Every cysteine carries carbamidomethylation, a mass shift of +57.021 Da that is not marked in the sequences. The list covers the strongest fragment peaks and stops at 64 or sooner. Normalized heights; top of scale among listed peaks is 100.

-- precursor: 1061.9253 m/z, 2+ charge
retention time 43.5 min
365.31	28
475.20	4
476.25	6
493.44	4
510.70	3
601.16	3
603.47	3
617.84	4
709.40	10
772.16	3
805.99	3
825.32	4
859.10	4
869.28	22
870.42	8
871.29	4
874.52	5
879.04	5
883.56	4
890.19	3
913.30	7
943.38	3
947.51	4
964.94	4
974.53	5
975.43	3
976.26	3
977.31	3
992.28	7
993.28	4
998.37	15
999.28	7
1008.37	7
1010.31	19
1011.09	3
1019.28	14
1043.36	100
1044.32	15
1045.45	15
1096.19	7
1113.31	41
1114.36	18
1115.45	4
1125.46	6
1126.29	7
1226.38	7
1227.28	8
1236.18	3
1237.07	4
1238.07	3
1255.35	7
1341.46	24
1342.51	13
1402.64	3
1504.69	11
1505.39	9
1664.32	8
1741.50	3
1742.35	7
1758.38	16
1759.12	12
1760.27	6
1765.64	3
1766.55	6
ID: GDGQTCYDIDECSEQPSR[Label:13C(6)]
Confidence: very high, 99%
PTMs: a heavy SILAC label on R18
Molecular formula: C76[13C]6H125N25O37S2
Theoretical neutral mass: 2121.8311 Da
Error: +2.3 ppm
Intensity explained: 47%
Bond coverage: 11 of 17
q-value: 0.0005
Measured neutral mass: 2121.836 Da
Identified fragments:
| m/z | ion |
|---|---|
| 365.31 | y3 |
| 475.20 | y4-H2O |
| 476.25 | y4-NH3 |
| 493.44 | y4 |
| 601.16 | b6-H2O |
| 709.40 | y6 |
| 869.28 | y7 |
| 870.42 | y7 isotope |
| 883.56 | y14²⁺ |
| 947.51 | y15²⁺ |
| 992.28 | b9-H2O |
| 998.37 | y8 |
| 999.28 | y8 isotope |
| 1010.31 | b9 |
| 1113.31 | y9 |
| 1114.36 | y9 isotope |
| 1125.46 | b10 |
| 1341.46 | y11 |
| 1342.51 | y11 isotope |
| 1504.69 | y12 |
| 1664.32 | y13 |
| 1741.50 | b15-NH3 |
| 1758.38 | b15 |
| 1765.64 | y14 |

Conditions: Taxonomy: Mus musculus. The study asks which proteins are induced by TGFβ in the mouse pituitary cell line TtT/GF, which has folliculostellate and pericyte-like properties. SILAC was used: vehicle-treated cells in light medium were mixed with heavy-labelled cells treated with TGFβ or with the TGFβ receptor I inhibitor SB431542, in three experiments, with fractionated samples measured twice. Experimental condition: strain: TtT/GF; material: cultured cells; silac mix: vehicle (light) and SB431542 TGFβ receptor I inhibitor (heavy); fraction: fraction 1. Peptides were produced with trypsin as the protease. Which instrument? LTQ Orbitrap. Expect fragment mass errors of up to 0.5 m/z.